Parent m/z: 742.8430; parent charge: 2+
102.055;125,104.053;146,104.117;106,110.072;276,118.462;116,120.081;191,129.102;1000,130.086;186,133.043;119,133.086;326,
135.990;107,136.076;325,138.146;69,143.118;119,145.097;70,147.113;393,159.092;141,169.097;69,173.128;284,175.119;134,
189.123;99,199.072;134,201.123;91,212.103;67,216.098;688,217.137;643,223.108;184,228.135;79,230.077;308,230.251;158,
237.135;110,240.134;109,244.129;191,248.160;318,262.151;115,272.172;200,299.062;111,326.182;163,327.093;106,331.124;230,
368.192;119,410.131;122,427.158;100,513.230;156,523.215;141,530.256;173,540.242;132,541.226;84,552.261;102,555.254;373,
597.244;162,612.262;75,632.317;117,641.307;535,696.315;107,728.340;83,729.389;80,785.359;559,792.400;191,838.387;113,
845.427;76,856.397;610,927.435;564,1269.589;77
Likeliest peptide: TNDGGLAAGSPAM(+15.99)HVA - 85%; or TNDGGLAAGSP(+15.99)AMHVA - 10%
The peaks do not settle the modification site.
Mods: oxidation on M13; Elemental formula: C60H97N19O23S; Monoisotopic mass: 1483.6725 Da; Bond coverage: 9 of 15; From protein: A-kinase anchor protein 8 (Akap8, Q9DBR0); Residues: 63-78; Species: Mus musculus; Termini: one end was not made by the enzyme
Labelled peaks, taking the likeliest candidate:
M immonium	104.053
H immonium	110.072
y2	189.123
b2-NH3	199.072
b2	216.098
internal GGL	228.135
internal DGG	230.077
y3	326.182
b3	331.124
b5-H2O	427.158
b6-H2O	540.242
b6-NH3	541.226
internal PAM(+15.99)HV	552.261
b7-NH3	612.262
y6	641.307
y7	728.340
y8	785.359
y9-CH4SO	792.400
y9-H2O	838.387
y9	856.397
y10	927.435
y14	1269.589

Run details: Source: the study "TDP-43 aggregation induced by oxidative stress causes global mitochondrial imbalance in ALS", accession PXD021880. The sample material stems from Mus musculus. Proteins were proteolysed with trypsin. The experiment used Q Exactive HF as its mass spectrometer. Fragment m/z values are singly charged equivalents where a charge could be assigned, and as recorded otherwise.